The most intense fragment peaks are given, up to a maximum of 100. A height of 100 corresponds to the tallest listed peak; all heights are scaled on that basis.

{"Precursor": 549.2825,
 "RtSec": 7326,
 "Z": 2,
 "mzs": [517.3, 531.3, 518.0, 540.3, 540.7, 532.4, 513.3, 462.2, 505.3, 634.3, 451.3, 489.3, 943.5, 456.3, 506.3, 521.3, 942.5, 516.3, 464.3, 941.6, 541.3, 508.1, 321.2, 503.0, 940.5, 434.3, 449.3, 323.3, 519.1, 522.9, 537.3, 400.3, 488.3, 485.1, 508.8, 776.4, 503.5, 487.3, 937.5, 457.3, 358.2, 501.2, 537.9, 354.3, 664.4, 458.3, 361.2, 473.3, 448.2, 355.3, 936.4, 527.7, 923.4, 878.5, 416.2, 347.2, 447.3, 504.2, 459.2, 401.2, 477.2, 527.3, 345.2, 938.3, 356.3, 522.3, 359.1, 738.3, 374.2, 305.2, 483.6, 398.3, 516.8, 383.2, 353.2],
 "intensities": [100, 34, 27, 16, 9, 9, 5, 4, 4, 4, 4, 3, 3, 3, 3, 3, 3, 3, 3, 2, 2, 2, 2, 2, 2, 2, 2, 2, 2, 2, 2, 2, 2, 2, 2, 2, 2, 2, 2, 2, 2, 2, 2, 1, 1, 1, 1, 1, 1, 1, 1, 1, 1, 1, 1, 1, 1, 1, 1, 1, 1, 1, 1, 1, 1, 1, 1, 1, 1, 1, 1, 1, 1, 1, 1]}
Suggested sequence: [+304.2071]-EAEAAM[+15.9949]R 0.90
Modified residues: a TMTpro tag on the N-terminus and oxidation on M6
Molecular formula: C38[13C]7H77N11[15N]2O16S
Theoretical neutral mass: 1096.5507 Da
Precursor mass error: -0.3 ppm
Order not fixed by the main ion series: A4-R7
Peak assignments: 434.3 (b1), 464.3 (y4), 505.3 (b2), 540.3 (parent-H2O++), 634.3 (b3)

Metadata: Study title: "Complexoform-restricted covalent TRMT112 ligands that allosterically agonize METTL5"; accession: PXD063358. The biological material was derived from Homo sapiens. Experimental condition: strain: Ramos; material: cells; extract: streptavidin enrichment of probe-labelled proteins (protein-directed ABPP); method: TMT multiplex, MS3, Orbitrap; multiplexed conditions: DMSO or competitors FWG-1A, FWG-1B, FWG-2A, FWG-2B (50 µM, 3 h) followed by alkyne probes FWG-3A, FWG-3B, FWG-4A, FWG-4B (10 µM, 1 h); fraction: 02. Protein cleavage by trypsin. Fragmented by CID. Fragment m/z values are accurate only to about 0.5.